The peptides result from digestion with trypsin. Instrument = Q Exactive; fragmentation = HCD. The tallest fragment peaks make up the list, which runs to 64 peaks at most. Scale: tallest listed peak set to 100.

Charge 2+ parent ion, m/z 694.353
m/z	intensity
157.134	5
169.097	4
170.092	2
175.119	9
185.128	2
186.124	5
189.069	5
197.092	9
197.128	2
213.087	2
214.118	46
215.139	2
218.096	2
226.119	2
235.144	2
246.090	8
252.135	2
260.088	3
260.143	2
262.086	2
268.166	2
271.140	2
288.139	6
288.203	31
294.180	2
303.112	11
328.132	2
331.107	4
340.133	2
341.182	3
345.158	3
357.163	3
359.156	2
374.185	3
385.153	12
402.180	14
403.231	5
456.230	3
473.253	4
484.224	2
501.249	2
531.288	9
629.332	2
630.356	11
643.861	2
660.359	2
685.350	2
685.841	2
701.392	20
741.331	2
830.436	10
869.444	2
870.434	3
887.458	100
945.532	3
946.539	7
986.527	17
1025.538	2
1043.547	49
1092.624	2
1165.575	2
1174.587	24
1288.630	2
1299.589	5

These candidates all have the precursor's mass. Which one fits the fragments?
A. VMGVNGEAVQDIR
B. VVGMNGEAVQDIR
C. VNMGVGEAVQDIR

C fits best. Matched b and y ions per candidate: 11 for A, 10 for B and 16 for C.

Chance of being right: 0.99
Assigned peaks:
ion	m/z
y8	887.458
y10	1043.547
b2	214.118
y2	288.203
y11	1174.587
y6	701.392
y9	986.527
b4	402.180
b4-NH3	385.153
y5	630.356
int NMG	303.112
y7	830.436
y1	175.119
y4	531.288
b2-NH3	197.092
int NM	246.090
int MGV	288.139
int MG	189.069
a2	186.124
y3	403.231
a5	473.253
b3	345.158
y8-NH3	870.434
a4	374.185
y8-H2O	869.444
precursor-H2O²⁺	685.350
int NM-CO	218.096
y12	1288.630
y10-H2O	1025.538
b3-NH3	328.132
b5	501.249
b5-NH3	484.224
precursor-NH3²⁺	685.841